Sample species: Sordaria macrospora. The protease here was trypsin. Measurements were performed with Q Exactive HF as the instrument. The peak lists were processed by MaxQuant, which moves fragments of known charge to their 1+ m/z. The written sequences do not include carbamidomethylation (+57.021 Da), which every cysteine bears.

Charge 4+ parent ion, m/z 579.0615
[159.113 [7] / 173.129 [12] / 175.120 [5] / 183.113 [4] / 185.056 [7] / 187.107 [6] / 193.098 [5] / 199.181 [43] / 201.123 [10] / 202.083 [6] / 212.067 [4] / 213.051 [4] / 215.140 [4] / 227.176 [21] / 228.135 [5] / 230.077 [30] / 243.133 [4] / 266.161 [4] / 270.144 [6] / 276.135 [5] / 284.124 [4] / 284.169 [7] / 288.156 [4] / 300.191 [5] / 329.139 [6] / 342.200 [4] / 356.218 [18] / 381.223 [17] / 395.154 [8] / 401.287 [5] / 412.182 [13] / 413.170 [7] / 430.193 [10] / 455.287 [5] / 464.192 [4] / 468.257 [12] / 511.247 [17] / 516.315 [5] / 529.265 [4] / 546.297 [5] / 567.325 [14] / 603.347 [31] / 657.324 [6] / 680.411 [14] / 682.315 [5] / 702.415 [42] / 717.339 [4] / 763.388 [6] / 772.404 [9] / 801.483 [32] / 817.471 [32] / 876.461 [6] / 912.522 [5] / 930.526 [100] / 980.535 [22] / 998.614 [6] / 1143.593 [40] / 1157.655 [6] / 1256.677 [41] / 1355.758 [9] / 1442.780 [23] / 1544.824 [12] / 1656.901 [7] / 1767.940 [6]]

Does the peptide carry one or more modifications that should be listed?
Modifications to report: none.

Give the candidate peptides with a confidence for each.
DNVTVQLTSVIYYHIVSPHK, probability 99%

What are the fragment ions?
m/z 159.113: internal SV-CO
m/z 173.129: internal VT-CO
m/z 183.113: internal VT-H2O
m/z 187.107: internal SV
m/z 201.123: internal VT
m/z 202.083: a2
m/z 212.067: b2-H2O
m/z 213.051: b2-NH3
m/z 215.140: internal LT
m/z 228.135: internal VQ
m/z 230.077: b2
m/z 266.161: y2-H2O
m/z 270.144: internal TSV-H2O
m/z 284.169: y2
m/z 288.156: internal TSV
m/z 300.191: internal VTV
m/z 329.139: b3
m/z 381.223: y3
m/z 412.182: b4-H2O
m/z 413.170: b4-NH3
m/z 430.193: b4
m/z 464.192: internal YYH
m/z 468.257: y4
m/z 511.247: b5-H2O
m/z 529.265: b5
m/z 567.325: y5
m/z 657.324: b6
m/z 680.411: y6
m/z 772.404: y13^2+
m/z 817.471: y7
m/z 980.535: y8
m/z 1143.593: y9
m/z 1256.677: y10
m/z 1355.758: y11
m/z 1442.780: y12
m/z 1656.901: y14
m/z 1767.940: y15-NH3

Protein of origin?
Band 7 domain-containing protein (SMACR_08263, A0A8S8ZQP6), residues 153 to 172.

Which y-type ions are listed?
y2, y3, y4, y5, y6, y7, y8, y9, y10, y11, y12, y13 and y14.